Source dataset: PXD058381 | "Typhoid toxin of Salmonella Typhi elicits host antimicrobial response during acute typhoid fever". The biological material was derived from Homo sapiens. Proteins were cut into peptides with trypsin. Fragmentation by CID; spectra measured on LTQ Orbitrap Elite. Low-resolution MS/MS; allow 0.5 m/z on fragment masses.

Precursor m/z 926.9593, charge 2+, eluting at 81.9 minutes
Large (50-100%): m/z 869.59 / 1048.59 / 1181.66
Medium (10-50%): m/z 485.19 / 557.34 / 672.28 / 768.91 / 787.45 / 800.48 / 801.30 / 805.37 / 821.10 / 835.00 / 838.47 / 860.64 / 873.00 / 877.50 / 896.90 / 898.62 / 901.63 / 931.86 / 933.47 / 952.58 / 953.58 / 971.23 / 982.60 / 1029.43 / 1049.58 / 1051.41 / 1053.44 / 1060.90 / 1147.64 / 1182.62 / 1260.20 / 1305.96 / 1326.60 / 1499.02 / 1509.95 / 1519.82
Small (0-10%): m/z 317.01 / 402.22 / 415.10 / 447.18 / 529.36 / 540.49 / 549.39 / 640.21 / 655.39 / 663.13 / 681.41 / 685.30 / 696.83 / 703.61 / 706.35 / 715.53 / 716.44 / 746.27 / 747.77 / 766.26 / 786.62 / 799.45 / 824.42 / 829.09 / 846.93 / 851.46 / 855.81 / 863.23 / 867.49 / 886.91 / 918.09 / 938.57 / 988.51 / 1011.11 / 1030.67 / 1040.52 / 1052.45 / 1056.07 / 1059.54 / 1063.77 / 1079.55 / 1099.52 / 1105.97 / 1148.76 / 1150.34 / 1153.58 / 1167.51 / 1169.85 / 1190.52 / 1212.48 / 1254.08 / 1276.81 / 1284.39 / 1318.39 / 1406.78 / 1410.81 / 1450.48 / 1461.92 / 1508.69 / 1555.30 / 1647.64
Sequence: YEVQGEVFTKPQLW[Dioxidation]P
Conf.: good, 90%
Molecular formula: C87H125N19O26
Theoretical neutral mass: 1851.9043 Da
Share of listed intensity explained: 48%
Bond coverage: 10 of 14
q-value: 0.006
Taxon: Homo sapiens
Observed mass: 1851.904 Da
Order not shown by the fragments: Y1-V3, Q4-G5, P11-Q12
Peak annotations: 447.18 -> y3, 549.39 -> a5, 557.34 -> y4-H2O, 655.39 -> y5-NH3, 672.28 -> y5, 706.35 -> b6, 787.45 -> b7-H2O, 800.48 -> y6, 801.30 -> y6 M+1, 805.37 -> b7, 860.64 -> b14-H2O²⁺, 869.59 -> b14²⁺, 901.63 -> y7, 918.09 -> precursor-H2O²⁺, 952.58 -> b8, 1048.59 -> y8, 1049.58 -> y8 M+1, 1053.44 -> b9, 1147.64 -> y9, 1148.76 -> y9 M+1, 1181.66 -> b10, 1182.62 -> b10 M+1, 1276.81 -> y10, 1406.78 -> b12, 1461.92 -> y12, 1519.82 -> b13